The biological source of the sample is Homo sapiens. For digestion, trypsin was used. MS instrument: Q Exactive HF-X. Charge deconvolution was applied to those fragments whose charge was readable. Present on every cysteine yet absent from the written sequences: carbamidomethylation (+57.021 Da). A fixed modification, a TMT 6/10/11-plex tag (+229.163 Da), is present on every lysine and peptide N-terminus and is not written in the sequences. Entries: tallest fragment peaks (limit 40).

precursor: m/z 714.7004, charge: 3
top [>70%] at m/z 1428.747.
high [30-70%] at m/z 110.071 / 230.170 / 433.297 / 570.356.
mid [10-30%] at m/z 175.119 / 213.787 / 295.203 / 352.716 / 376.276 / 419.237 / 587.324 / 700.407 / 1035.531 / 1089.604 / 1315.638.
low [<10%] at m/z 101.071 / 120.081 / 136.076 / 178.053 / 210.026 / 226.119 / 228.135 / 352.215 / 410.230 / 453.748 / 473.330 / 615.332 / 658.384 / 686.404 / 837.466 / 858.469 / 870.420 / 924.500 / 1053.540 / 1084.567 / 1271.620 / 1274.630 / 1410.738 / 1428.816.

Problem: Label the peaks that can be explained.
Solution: y1 376.276, y2 433.297, y3 570.356, b3 587.324, b4 700.407, b5 837.466, b5^2 419.237, b6 924.500, b7 1053.540, b9 1315.638, b5-H2O^2 410.230, b6-H2O^2 453.748, b7-H2O 1035.531, Q immonium 101.071, H immonium 110.071, F immonium 120.081, intact tag 230.170

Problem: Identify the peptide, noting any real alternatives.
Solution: LEDLHSEFDEQHGK
Reliability: very strong

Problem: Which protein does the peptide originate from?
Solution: Vesicle-trafficking protein SEC22b (SEC22B, O75396), residues 88 to 101.

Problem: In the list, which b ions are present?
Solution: b3, b4, b5, b6, b7 and b9.